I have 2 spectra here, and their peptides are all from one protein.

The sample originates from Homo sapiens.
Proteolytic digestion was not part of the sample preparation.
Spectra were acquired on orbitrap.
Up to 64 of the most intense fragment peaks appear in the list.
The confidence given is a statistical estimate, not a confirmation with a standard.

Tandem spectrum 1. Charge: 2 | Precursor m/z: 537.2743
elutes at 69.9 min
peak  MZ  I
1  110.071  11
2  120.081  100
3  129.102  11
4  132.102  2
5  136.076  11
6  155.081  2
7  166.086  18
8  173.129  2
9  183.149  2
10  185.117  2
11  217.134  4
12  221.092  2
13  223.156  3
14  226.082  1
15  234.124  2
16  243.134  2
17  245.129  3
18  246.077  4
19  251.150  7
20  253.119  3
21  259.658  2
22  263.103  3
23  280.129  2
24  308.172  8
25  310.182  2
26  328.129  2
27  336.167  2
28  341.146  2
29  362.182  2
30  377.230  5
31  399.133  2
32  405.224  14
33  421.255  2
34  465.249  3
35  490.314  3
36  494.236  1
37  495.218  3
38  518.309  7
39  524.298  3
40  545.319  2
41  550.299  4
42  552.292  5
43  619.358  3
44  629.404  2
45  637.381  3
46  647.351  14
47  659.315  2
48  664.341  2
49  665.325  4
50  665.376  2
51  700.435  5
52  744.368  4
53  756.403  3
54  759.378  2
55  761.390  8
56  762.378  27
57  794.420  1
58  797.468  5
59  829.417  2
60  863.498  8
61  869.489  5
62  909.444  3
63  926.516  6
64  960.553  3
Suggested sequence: FPGLHLENF 99%
What each peak is:
110.071 → immonium H
120.081 → immonium F
155.081 → internal PG
166.086 → y1
217.134 → a2
223.156 → internal LH-CO
243.134 → internal LE
245.129 → b2
251.150 → internal LH
263.103 → y2-NH3
280.129 → y2
308.172 → internal GLH
405.224 → internal PGLH
421.255 → internal GLHL
494.236 → internal HLEN
518.309 → internal PGLHL
524.298 → a5
552.292 → b5
637.381 → a6
647.351 → internal PGLHLE
659.315 → y5
665.376 → b6
794.420 → b7
829.417 → y7
909.444 → y8-NH3
Probable co-eluting peptide: FGLARIYSF, 2+, precursor 537.29. Ions: y2 253.119, b5 545.319, y6 756.403, y7 869.489, y8 926.516

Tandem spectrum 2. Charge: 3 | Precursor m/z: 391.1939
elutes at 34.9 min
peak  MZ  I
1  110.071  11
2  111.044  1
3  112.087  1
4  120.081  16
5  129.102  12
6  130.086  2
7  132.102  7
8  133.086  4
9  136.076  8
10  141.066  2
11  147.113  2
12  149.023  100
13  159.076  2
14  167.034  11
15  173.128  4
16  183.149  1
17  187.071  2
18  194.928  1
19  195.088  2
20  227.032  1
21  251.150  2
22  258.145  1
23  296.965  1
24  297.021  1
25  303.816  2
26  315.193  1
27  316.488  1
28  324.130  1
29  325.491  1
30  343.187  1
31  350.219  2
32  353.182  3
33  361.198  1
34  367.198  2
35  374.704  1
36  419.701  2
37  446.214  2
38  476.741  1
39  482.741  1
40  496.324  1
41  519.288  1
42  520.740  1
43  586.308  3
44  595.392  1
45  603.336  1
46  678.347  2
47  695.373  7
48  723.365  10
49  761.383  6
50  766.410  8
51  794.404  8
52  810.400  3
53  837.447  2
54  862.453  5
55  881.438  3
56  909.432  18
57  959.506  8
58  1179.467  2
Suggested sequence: RWKDHADML 99%
What each peak is:
110.071 → immonium H
112.087 → immonium R-NH3
132.102 → y1
315.193 → a2
324.130 → internal DHA
343.187 → b2
353.182 → b5-H2O++
446.214 → b7-H2O++
520.740 → b8++
586.308 → b4
695.373 → a5
723.365 → b5
766.410 → a6
794.404 → b6
881.438 → a7
909.432 → b7

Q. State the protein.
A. Vitamin K-dependent gamma-carboxylase (GGCX, P38435).

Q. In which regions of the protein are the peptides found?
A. RWKDHADML (436-444), FPGLHLENF (535-543).

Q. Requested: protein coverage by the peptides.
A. Coverage by residue: 18 of 758 (2%).